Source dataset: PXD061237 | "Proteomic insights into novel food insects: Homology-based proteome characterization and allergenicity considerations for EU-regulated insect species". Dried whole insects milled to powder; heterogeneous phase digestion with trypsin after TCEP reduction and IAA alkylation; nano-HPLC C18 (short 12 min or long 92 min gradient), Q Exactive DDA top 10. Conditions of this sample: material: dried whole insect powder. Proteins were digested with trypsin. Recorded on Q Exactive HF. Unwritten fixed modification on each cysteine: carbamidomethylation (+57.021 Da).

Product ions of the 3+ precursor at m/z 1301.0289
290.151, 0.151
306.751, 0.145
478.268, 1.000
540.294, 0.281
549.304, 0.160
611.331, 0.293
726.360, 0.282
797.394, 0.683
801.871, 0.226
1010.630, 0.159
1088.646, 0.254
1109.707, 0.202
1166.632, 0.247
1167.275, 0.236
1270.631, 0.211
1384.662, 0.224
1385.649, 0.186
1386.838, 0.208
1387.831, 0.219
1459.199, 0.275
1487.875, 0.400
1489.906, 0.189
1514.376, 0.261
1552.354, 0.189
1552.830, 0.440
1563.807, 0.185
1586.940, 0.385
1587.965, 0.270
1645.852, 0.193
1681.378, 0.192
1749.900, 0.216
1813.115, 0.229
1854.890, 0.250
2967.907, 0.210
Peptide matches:
- FAAIHADAPEFVDMSVEQ[+0.9840]EILVTGIKVVDLLAPYAK (75%)
Neutral mass: 3900.065 Da
Marked peaks: 290.151 = b3, 478.268 = y4, 540.294 = b5, 549.304 = y5, 611.331 = b6, 726.360 = b7, 797.394 = b8, 801.871 = b15(2+), 1088.646 = y10, 1384.662 = b13, 1386.838 = y13, 1387.831 = y13 13C, 1487.875 = y14, 1552.830 = y28(2+), 1563.807 = b29(2+), 1586.940 = y15, 1645.852 = y30(2+), 1681.378 = y31(2+), 1749.900 = y32(2+), 1813.115 = y17